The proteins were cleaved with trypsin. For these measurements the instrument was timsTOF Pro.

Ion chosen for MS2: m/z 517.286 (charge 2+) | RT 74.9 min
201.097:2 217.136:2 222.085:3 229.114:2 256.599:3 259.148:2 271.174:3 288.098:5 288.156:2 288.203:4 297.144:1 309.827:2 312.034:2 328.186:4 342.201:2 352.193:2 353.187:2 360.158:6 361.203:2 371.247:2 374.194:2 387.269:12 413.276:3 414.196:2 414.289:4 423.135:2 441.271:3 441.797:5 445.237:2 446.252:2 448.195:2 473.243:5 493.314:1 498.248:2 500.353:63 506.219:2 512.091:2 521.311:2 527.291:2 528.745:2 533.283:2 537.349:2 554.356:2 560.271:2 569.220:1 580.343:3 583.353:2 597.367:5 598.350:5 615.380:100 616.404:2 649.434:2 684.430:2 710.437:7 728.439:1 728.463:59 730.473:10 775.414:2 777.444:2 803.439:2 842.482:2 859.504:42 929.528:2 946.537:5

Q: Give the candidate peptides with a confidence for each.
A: SSMLDLVLR - very high, 99%

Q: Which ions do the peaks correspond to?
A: y2 288.203, y3 387.269, y4 500.353, y5 615.380, y6 728.463, y7 859.504, y8 946.537, y2-NH3 271.174, y5-H2O 597.367, y5-NH3 598.350, y7-NH3 842.482, b3-H2O 288.098, int(DLV) 328.186, int(LDL) 342.201, int(MLD) 360.158, int(LDLV) 441.271, int(MLDL) 473.243